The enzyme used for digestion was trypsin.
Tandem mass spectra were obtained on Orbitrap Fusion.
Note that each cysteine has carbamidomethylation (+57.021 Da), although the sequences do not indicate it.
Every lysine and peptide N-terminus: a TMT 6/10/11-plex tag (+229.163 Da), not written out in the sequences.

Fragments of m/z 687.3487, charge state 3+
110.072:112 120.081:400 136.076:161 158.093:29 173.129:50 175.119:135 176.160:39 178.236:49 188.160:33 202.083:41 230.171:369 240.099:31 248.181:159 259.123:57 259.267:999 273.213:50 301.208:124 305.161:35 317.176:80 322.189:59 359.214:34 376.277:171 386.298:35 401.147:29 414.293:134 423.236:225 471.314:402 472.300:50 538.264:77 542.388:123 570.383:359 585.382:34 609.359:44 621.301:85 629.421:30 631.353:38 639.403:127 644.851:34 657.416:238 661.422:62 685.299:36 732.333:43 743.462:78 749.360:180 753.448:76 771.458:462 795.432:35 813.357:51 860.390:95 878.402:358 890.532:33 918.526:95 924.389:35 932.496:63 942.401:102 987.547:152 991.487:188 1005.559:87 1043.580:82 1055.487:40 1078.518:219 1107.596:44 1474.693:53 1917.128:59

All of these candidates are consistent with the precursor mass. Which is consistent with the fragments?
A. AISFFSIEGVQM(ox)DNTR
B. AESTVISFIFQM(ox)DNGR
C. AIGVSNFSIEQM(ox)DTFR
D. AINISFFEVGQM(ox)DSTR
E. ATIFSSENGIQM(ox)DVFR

Answer: C

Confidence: confident, 99%
Labelled peaks:
175.119  y1
322.189  y2
423.236  y3
538.264  y4
685.299  y5
813.357  y6
942.401  y7
1055.487  y8
301.208  b1
414.293  b2
471.314  b3
570.383  b4
657.416  b5
771.458  b6
918.526  b7
1005.559  b8
158.093  y1-NH3
305.161  y2-NH3
621.301  y5-CH4SO
749.360  y6-CH4SO
878.402  y7-CH4SO
924.389  y7-H2O
991.487  y8-CH4SO
1078.518  y9-CH4SO
639.403  b5-H2O
753.448  b6-H2O
987.547  b8-H2O
273.213  a1
386.298  a2
542.388  a4
629.421  a5
743.462  a6
890.532  a7
202.083  int. SN
120.081  imm F
230.171  whole tag